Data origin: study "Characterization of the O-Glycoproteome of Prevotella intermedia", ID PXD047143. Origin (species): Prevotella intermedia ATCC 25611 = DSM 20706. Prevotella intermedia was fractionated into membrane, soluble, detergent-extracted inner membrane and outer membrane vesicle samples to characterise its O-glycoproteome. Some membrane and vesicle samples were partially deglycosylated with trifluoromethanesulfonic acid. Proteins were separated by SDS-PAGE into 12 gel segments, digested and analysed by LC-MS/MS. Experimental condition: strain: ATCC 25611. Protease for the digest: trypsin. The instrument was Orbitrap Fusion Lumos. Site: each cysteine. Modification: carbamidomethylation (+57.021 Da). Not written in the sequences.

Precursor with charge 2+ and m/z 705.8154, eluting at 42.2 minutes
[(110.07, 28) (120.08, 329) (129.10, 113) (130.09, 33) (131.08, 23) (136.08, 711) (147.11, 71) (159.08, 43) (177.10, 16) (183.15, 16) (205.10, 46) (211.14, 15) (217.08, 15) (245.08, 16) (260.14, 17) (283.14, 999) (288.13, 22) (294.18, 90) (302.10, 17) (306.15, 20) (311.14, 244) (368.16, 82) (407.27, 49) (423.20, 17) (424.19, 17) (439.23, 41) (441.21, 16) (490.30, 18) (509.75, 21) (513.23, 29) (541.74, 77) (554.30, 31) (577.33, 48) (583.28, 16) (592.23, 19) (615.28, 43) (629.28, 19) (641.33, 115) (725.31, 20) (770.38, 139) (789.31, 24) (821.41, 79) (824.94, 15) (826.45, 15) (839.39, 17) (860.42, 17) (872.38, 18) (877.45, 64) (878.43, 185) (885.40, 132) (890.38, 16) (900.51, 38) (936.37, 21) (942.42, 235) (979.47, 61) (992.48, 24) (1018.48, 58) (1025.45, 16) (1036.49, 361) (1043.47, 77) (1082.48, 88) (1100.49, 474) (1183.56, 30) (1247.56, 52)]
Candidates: {"YFGTGN[Deamidated]ESM[Oxidation]LFK": "99%"}
PTMs: deamidation on N6 and oxidation on M9
Precursor error: -0.8 ppm
Intensity explained: 90%
Bonds covered: 11 of 11
Order taken from the database: none
Peak labels: 120.08 (imm. F), 129.10 (y(1)-H2O), 130.09 (y(1)-NH3), 131.08 (internal GT-CO), 136.08 (imm. Y), 147.11 (y(1)), 159.08 (internal GT), 177.10 (internal FG-CO), 205.10 (internal FG), 217.08 (internal ES), 245.08 (internal N[Deamidated]E), 283.14 (a(2)), 288.13 (internal FGT-H2O), 294.18 (y(2)), 302.10 (internal GN[Deamidated]E), 306.15 (internal FGT), 311.14 (b(2)), 368.16 (b(3)), 407.27 (y(3)), 490.30 (y(4)-CH4SO), 513.23 (y(9)-H2O 2+), 541.74 (y(10)-H2O 2+), 554.30 (y(4)), 577.33 (y(5)-CH4SO), 615.28 (y(11)-H2O 2+), 641.33 (y(5)), 770.38 (y(6)), 821.41 (y(7)-CH4SO), 878.43 (y(8)-CH4SO), 885.40 (y(7)), 942.42 (y(8)), 979.47 (y(9)-CH4SO), 1025.45 (y(9)-H2O), 1036.49 (y(10)-CH4SO), 1043.47 (y(9)), 1082.48 (y(10)-H2O), 1100.49 (y(10)), 1183.56 (y(11)-CH4SO), 1247.56 (y(11))